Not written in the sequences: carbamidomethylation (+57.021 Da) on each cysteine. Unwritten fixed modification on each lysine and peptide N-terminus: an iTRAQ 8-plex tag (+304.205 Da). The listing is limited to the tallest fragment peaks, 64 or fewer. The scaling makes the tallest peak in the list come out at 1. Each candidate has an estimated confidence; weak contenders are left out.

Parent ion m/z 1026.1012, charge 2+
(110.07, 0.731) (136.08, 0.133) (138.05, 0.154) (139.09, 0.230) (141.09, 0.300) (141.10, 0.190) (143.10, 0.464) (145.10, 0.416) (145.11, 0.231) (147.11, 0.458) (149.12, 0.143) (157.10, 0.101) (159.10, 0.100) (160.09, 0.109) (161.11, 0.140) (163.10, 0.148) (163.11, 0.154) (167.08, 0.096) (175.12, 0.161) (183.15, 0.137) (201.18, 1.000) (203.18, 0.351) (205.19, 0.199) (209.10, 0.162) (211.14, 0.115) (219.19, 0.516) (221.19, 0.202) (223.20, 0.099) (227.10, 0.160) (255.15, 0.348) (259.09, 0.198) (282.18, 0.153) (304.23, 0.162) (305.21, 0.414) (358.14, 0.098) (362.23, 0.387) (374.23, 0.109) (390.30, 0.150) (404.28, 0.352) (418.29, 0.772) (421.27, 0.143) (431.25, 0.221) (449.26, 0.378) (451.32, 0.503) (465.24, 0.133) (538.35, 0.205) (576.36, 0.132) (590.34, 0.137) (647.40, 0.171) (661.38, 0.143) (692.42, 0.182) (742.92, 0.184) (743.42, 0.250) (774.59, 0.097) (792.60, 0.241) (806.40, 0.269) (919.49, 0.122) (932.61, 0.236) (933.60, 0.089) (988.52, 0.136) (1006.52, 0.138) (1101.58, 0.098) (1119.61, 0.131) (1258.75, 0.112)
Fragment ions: intact tag 305.21, b1 362.23, a2 421.27, b2-18 431.25, b2 449.26, y1 451.32, y2 538.35, b5 806.40, b6 919.49, y6 932.61, b7-18 988.52, b7 1006.52, b8-18 1101.58, b8 1119.61
First choice: GSPMEISLPIALSK
Chance of being right: 0.99
Calculated mass: 2050.1958 Da
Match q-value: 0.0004
Protein: Leukotriene A-4 hydrolase (LTA4H, P09960)
Residues: 84-97
Taxon: Homo sapiens
Neutral mass: 2050.188 Da

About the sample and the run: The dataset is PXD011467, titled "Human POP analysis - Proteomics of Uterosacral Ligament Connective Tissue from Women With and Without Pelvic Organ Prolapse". The sample was sourced from Homo sapiens. The sample: material: uterosacral ligament connective tissue. Digestion of the proteins employed trypsin. Run on Q Exactive.